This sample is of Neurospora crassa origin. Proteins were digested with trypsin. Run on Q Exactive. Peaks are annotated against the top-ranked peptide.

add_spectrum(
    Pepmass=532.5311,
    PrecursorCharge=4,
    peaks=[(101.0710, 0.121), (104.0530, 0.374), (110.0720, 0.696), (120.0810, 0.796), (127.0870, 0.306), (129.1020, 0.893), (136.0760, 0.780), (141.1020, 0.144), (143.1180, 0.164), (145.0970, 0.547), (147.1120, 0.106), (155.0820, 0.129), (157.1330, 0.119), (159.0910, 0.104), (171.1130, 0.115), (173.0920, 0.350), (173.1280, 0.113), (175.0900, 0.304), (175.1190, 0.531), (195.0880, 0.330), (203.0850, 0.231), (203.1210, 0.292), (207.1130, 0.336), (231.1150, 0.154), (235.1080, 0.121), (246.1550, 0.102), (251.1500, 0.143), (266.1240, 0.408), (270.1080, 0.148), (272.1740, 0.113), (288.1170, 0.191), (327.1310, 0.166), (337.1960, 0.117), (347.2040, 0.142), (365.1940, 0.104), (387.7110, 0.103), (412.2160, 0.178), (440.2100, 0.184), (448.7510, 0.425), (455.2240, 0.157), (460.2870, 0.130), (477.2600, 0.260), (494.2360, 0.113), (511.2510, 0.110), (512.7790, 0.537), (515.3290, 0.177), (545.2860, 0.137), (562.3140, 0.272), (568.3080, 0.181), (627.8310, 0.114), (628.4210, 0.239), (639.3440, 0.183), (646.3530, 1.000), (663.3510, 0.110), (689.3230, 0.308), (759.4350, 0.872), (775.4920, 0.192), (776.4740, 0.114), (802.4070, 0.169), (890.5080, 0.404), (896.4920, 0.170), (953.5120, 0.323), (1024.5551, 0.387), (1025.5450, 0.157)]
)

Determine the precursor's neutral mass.
2126.095 Da, the result of (m/z minus 1.00728) times 4.

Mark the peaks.
y1 +R 175.1190, y2 +A 246.1550, y3 +T 347.2040, y4 +L 460.2870, y6 +DA 646.3530, y7 +I 759.4350, y8 +H 896.4920, y8^2 448.7510, y9 +G 953.5120, y9^2 477.2600, y10 +A 1024.5551, y10^2 512.7790, y11^2 +V 562.3140, y12^2 +M 627.8310, y13^2 +A 663.3510, b2 +AY 235.1080, b7 689.3230, b8 +L 802.4070, b10-17^2 494.2360, a2 207.1130, int. PG-28 127.0870, int. GL-28 143.1180, int. TA-28 145.0970, int. PG 155.0820, int. GL 171.1130, int. TA 173.0920, int. AM-28 175.0900, int. GH 195.0880, int. AM 203.0850, int. MV-28 203.1210, int. MV 231.1150, int. HI 251.1500, int. AGH 266.1240, int. PGN[+0.9840] 270.1080, int. PGN[+0.9840]G 327.1310, int. VAGH 365.1940, int. PGN[+0.9840]GL 440.2100, int. PGN[+0.9840]GLA 511.2510, immonium M 104.0530, immonium H 110.0720, immonium Y 136.0760

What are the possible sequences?
* AYKPGN[+0.9840]GLAMVAGHIDALTAR	probable, 90%